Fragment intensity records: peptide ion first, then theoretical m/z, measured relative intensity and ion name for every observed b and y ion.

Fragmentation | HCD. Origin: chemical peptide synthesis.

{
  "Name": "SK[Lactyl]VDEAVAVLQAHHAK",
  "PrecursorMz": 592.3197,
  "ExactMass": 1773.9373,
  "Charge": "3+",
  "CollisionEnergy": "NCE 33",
  "peakList": [[288.16, 100, "b2"], [974.55, 88, "y9"], [804.45, 83, "y7"], [903.52, 47, "y8"], [563.30, 35, "y5"], [691.36, 34, "y6"], [355.21, 33, "y3"], [492.27, 28, "y4"], [147.11, 25, "y1"], [744.40, 25, "y14++"], [702.33, 24, "b6"], [694.87, 22, "y13++"], [1073.62, 20, "y10"], [387.22, 19, "b3"], [218.15, 13, "y2"], [801.40, 13, "b7"], [537.31, 11, "y10++"], [487.78, 11, "y9++"], [402.73, 9, "y7++"], [872.44, 8, "b8"], [1144.66, 8, "y11"], [637.35, 8, "y12++"], [572.83, 8, "y11++"], [452.26, 7, "y8++"], [401.20, 6, "b7++"], [631.29, 5, "b5"], [502.25, 5, "b4"], [486.26, 4, "b9++"], [316.15, 4, "b5++"], [436.72, 2, "b8++"], [1273.70, 2, "y12"], [1388.73, 2, "y13"], [351.67, 2, "b6++"]]
}

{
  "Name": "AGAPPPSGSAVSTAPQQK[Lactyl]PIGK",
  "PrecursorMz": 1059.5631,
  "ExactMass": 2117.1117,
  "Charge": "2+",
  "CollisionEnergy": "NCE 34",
  "peakList": [[414.27, 100, "y4"], [967.56, 59, "y8"], [960.02, 50, "y19++"], [911.49, 47, "y18++"], [204.13, 41, "y2"], [297.16, 21, "b4"], [1226.67, 20, "y11"], [1139.64, 17, "y10"], [1821.97, 16, "y18"], [200.10, 15, "b3"], [1724.92, 12, "y17"], [614.39, 9, "y5"]]
}

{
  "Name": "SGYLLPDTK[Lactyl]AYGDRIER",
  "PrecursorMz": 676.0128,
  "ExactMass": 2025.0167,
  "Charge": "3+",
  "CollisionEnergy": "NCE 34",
  "peakList": [[746.87, 100, "y12++"], [308.12, 35, "b3"], [640.83, 31, "y10++"], [803.42, 28, "y13++"], [641.32, 20, "b11++"], [859.96, 15, "y14++"], [175.12, 13, "y1"], [421.21, 9, "b4"], [573.35, 7, "y4"], [698.35, 6, "y11++"], [941.49, 2, "y15++"], [417.25, 2, "y3"], [534.29, 2, "b5"], [145.06, 2, "b2"], [590.31, 1, "y9++"], [908.46, 1, "y7"], [287.18, 1, "y4++"], [979.50, 1, "y8"], [304.16, 1, "y2"], [454.73, 1, "y7++"]]
}

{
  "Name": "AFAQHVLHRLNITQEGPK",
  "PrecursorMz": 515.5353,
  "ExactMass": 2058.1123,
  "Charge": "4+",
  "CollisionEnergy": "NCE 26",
  "peakList": [[614.34, 100, "y16+++"], [663.37, 36, "y17+++"], [547.98, 9, "y14+++"], [219.11, 7, "b2"], [703.40, 7, "y12++"], [821.46, 6, "y14++"], [646.86, 5, "y11++"], [752.93, 5, "y13++"], [590.66, 4, "y15+++"], [301.19, 3, "y3"], [578.33, 2, "y10++"], [558.29, 1, "y5"], [659.34, 1, "y6"]]
}

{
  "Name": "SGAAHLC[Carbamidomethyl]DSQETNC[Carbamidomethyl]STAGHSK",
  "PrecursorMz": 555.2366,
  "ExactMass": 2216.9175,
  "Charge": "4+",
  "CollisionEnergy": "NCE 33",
  "peakList": [[600.31, 100, "y6"], [687.34, 83, "y7"], [847.37, 77, "y8"], [428.23, 67, "y4"], [961.42, 62, "y9"], [812.34, 54, "b8"], [145.06, 43, "b2"], [424.19, 43, "y8++"], [424.19, 43, "b5"], [499.26, 42, "y5"], [216.10, 40, "b3"], [481.21, 39, "y9++"], [1156.47, 39, "b11"], [234.14, 37, "y2"], [371.20, 30, "y3"]]
}

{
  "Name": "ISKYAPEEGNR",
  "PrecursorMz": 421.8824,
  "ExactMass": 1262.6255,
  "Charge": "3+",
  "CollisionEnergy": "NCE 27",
  "peakList": [[575.78, 100, "y10++"], [475.23, 82, "y4"], [701.32, 79, "y6"], [935.42, 65, "y8"], [346.18, 58, "y3"], [351.16, 45, "y6++"], [772.36, 41, "y7"], [604.27, 37, "y5"], [532.26, 25, "y9++"], [563.32, 22, "b5"], [175.12, 8, "y1"], [201.12, 8, "b2"], [330.69, 6, "b6++"], [492.28, 5, "b4"], [789.41, 5, "b7"], [395.21, 4, "b7++"], [289.16, 3, "y2"], [386.68, 2, "y7++"]]
}

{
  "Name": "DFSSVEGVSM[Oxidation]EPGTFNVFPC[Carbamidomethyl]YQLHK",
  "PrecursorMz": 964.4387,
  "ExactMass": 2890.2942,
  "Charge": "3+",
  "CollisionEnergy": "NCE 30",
  "peakList": [[945.46, 100, "y7"], [263.10, 54, "b2"], [1092.53, 40, "y8"], [854.42, 39, "y14++"], [473.23, 30, "y7++"], [350.13, 17, "b3"], [284.17, 16, "y2"], [546.77, 13, "y8++"], [1035.97, 12, "y17++"], [1114.02, 11, "y19++"], [848.41, 10, "y6"], [397.26, 9, "y3"], [437.17, 9, "b4"], [688.38, 9, "y5"], [1178.54, 9, "y20++"], [147.11, 8, "y1"], [525.31, 7, "y4"], [722.30, 7, "b7"], [821.37, 7, "b8"], [1305.64, 7, "y10"], [665.28, 6, "b6"], [536.24, 5, "b5"], [918.94, 5, "y15++"], [1191.60, 5, "y9"], [1271.59, 3, "y22++"], [1452.71, 3, "y11"]]
}